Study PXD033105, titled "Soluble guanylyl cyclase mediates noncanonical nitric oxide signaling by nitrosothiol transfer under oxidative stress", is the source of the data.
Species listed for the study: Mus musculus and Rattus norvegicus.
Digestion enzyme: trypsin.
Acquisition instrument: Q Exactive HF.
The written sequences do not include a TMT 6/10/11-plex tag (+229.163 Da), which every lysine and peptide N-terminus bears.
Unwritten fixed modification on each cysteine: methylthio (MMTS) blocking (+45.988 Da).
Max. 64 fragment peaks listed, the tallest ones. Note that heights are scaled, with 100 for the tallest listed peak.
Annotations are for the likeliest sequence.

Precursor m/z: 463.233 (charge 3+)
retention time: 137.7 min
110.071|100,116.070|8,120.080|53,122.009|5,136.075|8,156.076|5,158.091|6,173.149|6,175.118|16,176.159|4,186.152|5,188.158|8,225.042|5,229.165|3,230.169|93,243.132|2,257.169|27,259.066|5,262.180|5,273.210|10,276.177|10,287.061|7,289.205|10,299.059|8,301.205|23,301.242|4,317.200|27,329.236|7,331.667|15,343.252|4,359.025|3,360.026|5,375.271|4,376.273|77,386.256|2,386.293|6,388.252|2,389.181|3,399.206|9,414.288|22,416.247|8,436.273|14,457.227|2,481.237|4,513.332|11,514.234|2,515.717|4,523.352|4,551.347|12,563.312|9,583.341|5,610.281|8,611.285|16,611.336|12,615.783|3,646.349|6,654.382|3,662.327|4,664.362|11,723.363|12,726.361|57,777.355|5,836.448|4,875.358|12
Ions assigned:
y1 +K	376.273
y2 +H	513.332
y2++	257.169
y3 +C	662.327
y3++	331.667
y4 +D	777.355
y4++	389.181
b1 +S	317.200
b3 +FF	611.336
b4 +D	726.361
b5 +C	875.358
a1	289.205
a2	436.273
a3	583.341
parent-H2O+++	457.227
int. CH-CO	259.066
int. CH	287.061
immonium H	110.071
immonium F	120.080
intact tag	230.169
Likeliest peptide: SFFDCHK
Conf.: 0.99
Formula: C57[13C]8H96N12[15N]2O15S2 | Order taken from the database: none